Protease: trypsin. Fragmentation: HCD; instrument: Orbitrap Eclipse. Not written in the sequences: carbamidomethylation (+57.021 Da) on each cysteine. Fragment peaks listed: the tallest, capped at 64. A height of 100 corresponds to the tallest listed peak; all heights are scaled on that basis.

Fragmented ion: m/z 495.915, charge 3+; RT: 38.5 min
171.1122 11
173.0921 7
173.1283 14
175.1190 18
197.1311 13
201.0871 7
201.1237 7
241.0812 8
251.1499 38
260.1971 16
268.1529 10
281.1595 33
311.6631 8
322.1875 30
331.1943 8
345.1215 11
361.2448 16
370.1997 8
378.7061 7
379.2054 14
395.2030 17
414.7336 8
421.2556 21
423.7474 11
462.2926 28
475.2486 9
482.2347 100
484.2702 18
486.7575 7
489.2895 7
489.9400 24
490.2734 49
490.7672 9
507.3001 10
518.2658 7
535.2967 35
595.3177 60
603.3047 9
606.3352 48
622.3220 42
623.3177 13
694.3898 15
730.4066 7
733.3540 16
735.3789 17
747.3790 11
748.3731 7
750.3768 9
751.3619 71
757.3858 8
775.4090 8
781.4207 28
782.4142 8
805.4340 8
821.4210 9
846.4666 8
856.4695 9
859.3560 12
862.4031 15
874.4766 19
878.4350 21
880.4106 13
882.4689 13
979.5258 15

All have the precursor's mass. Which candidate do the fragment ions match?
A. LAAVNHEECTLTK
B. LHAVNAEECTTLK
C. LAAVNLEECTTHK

LHAVNAEECTTLK, option B. Matching b and y ions: 8 for A, 14 for B and 0 for C.

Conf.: 99%
Fragment assignments: 260.20 y2; 361.24 y3; 462.29 y4; 622.32 y5; 311.66 y5++; 751.36 y6; 880.41 y7; 251.15 b2; 322.19 b3; 421.26 b4; 535.30 b5; 268.15 b5++; 606.34 b6; 735.38 b7; 733.35 y6-H2O; 862.40 y7-H2O
Probable co-eluting peptide: QKIHPTSVISGYR, 3+, precursor 495.94. Ions: 175.12 y1; 395.20 y3; 482.23 y4; 507.30 b4; 595.32 y5; 694.39 y6; 781.42 y7; 882.47 y8; 979.53 y9